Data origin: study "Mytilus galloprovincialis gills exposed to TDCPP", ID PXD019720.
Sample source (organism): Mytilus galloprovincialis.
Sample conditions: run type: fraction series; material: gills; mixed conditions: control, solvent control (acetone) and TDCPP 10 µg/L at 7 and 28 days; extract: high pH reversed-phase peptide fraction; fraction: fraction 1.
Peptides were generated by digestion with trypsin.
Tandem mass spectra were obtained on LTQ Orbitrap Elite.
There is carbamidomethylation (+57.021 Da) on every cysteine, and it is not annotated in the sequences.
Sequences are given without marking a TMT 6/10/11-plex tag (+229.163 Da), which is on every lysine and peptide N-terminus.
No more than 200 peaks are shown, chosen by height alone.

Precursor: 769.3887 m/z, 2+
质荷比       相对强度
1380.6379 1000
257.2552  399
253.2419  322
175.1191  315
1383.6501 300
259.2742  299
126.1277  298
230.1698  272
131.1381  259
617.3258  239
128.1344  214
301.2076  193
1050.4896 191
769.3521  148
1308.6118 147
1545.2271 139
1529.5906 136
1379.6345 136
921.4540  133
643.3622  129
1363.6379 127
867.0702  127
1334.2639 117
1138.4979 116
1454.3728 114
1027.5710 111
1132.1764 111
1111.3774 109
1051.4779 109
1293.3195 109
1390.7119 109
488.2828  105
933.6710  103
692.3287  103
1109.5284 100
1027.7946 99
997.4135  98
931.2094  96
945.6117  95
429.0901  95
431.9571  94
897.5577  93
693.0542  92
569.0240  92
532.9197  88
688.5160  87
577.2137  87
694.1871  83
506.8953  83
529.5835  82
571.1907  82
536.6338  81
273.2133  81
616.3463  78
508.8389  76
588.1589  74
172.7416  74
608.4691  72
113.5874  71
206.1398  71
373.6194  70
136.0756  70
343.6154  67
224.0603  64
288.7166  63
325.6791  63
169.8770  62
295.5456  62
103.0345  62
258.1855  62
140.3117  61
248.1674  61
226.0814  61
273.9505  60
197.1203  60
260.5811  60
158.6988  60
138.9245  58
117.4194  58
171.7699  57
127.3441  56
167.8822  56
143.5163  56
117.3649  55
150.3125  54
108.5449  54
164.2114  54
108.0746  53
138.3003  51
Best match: AVNEYDEALER (prob. 99%)
Modified residues: only the fixed ones
Formula: C63[13C]4H105N16[15N]O24
Calculated monoisotopic mass: 1536.7623 Da
Error: +0.4 ppm
Bonds covered: 6 of 10
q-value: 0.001
Protein: Tetratricopeptide repeat protein 30 (MGAL_10B014337, A0A8B6CPP5)
Protein positions: 398-408
Residues the ladder does not order: N3-E4, Y5-D6, A8-E10
Peak labels: reporter (126.13) | reporter (128.13) | reporter (131.14) | Y immonium (136.08) | y1 (175.12) | tag ion (230.17) | a1 (273.21) | b1 (301.21) | y4 (488.28) | y5 (617.33) | b4 (643.36) | b6 (921.45) | b7 (1050.49) | y9 (1138.50)